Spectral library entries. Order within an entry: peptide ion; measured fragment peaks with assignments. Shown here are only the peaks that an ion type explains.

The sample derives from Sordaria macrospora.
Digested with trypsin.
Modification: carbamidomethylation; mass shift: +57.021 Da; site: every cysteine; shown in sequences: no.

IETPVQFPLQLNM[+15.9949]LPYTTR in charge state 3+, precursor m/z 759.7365
mz: 169.1317, int: 11 = int PV-CO; mz: 175.1193, int: 6 = y1; mz: 183.1492, int: 6 = int PL-CO; mz: 197.1295, int: 5 = int PV
mz: 211.1432, int: 5 = int PL; mz: 215.1383, int: 16 = a2; mz: 228.1326, int: 4 = int VQ; mz: 243.1334, int: 25 = b2
mz: 262.0837, int: 4 = int NM[+15.9949]; mz: 325.1855, int: 27 = int PVQ; mz: 339.2017, int: 12 = int PLQ; mz: 344.1828, int: 4 = b3
mz: 377.2171, int: 7 = y3; mz: 472.2557, int: 7 = int PVQF; mz: 637.3303, int: 100 = y5; mz: 750.4089, int: 23 = y6
mz: 797.4154, int: 11 = b7-H2O; mz: 815.4237, int: 8 = b7; mz: 897.4449, int: 8 = y7; mz: 947.4933, int: 29 = y8-CH4SO
mz: 1011.4820, int: 25 = y8; mz: 1060.5695, int: 6 = y9-CH4SO; mz: 1124.5636, int: 18 = y9; mz: 1252.6130, int: 7 = y10
Confidence: very high

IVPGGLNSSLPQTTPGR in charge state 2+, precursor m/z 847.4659
mz: 155.0817, int: 3 = int PG; mz: 185.1647, int: 12 = a2; mz: 212.1029, int: 9 = int PGG; mz: 213.1598, int: 4 = b2
mz: 325.1869, int: 10 = int PGGL; mz: 329.1926, int: 23 = y3; mz: 430.2409, int: 7 = y4; mz: 439.2305, int: 8 = int PGGLN
mz: 526.2635, int: 4 = int PGGLNS; mz: 531.2888, int: 6 = y5; mz: 659.3484, int: 3 = y6; mz: 732.3843, int: 9 = y15-H2O^2
mz: 732.8756, int: 7 = y15-NH3^2; mz: 741.3895, int: 100 = y15^2; mz: 756.3989, int: 88 = y7; mz: 790.9236, int: 3 = y16^2
mz: 869.4841, int: 14 = y8; mz: 956.5170, int: 20 = y9; mz: 1043.5477, int: 21 = y10; mz: 1157.5905, int: 30 = y11
mz: 1270.6740, int: 5 = y12; mz: 1327.6970, int: 5 = y13; mz: 1384.7126, int: 9 = y14; mz: 1481.7742, int: 21 = y15
Confidence: very high

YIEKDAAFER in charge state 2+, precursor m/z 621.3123
mz: 86.0953, int: 19 = imm(L/I); mz: 102.0556, int: 2 = imm(E); mz: 120.0808, int: 4 = imm(F); mz: 136.0754, int: 52 = imm(Y)
mz: 175.1188, int: 17 = y1; mz: 215.1391, int: 2 = int IE-CO; mz: 240.1342, int: 24 = int EK-H2O; mz: 243.1344, int: 2 = int IE
mz: 249.1595, int: 99 = a2; mz: 258.1448, int: 4 = int EK; mz: 277.1545, int: 25 = b2; mz: 304.1615, int: 2 = y2
mz: 373.1734, int: 3 = int EKD; mz: 406.1996, int: 2 = b3; mz: 418.7169, int: 10 = y7^2; mz: 451.2280, int: 8 = y3
mz: 474.2319, int: 16 = y8-H2O^2; mz: 483.2382, int: 8 = y8^2; mz: 522.2632, int: 16 = y4; mz: 539.7816, int: 12 = y9^2
mz: 593.3032, int: 40 = y5; mz: 649.3214, int: 4 = b5; mz: 708.3311, int: 65 = y6; mz: 836.4254, int: 51 = y7
mz: 947.4515, int: 9 = y8-H2O; mz: 965.4681, int: 100 = y8; mz: 1078.5481, int: 4 = y9
Confidence: very high

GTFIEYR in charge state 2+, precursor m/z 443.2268
mz: 74.0605, int: 10 = imm(T); mz: 84.0445, int: 2 = imm(E-H2O); mz: 86.0969, int: 39 = imm(L/I); mz: 120.0807, int: 100 = imm(F)
mz: 131.0814, int: 25 = a2; mz: 141.0656, int: 7 = b2-H2O; mz: 158.0925, int: 5 = y1-NH3; mz: 159.0762, int: 17 = b2
mz: 175.1187, int: 14 = y1; mz: 233.1644, int: 31 = int FI-CO; mz: 243.1329, int: 2 = int IE; mz: 261.1595, int: 9 = int FI
mz: 288.1333, int: 19 = b3-H2O; mz: 306.1443, int: 2 = b3; mz: 321.1545, int: 6 = y2-NH3; mz: 338.1816, int: 47 = y2
mz: 364.1928, int: 2 = y5^2; mz: 449.2138, int: 6 = y3-H2O; mz: 450.2025, int: 2 = y3-NH3; mz: 467.2234, int: 75 = y3
mz: 580.3070, int: 60 = y4; mz: 727.3761, int: 30 = y5
Confidence: very high

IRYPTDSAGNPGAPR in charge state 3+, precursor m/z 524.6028
mz: 136.0764, int: 2 = imm(Y); mz: 172.0715, int: 3 = int GN; mz: 175.1185, int: 4 = y1; mz: 226.1183, int: 3 = int PGA
mz: 249.1454, int: 23 = y5^2; mz: 253.1657, int: 6 = b2-NH3; mz: 255.1451, int: 9 = y2-NH3; mz: 270.1918, int: 5 = b2
mz: 272.1711, int: 8 = y2; mz: 343.2089, int: 5 = y3; mz: 400.2292, int: 33 = y4; mz: 433.2570, int: 6 = b3
mz: 480.2589, int: 5 = y5-NH3; mz: 497.2828, int: 100 = y5; mz: 611.3284, int: 8 = y6; mz: 651.3223, int: 5 = y7-NH3
mz: 668.3477, int: 21 = y7; mz: 739.3851, int: 6 = y8; mz: 746.3828, int: 36 = b6; mz: 815.4061, int: 17 = b7-H2O
mz: 833.4150, int: 17 = b7; mz: 876.4568, int: 9 = a8; mz: 904.4475, int: 7 = b8; mz: 933.4747, int: 7 = a9
mz: 961.4718, int: 34 = b9; mz: 1047.5178, int: 6 = a10; mz: 1075.5166, int: 19 = b10
Confidence: very high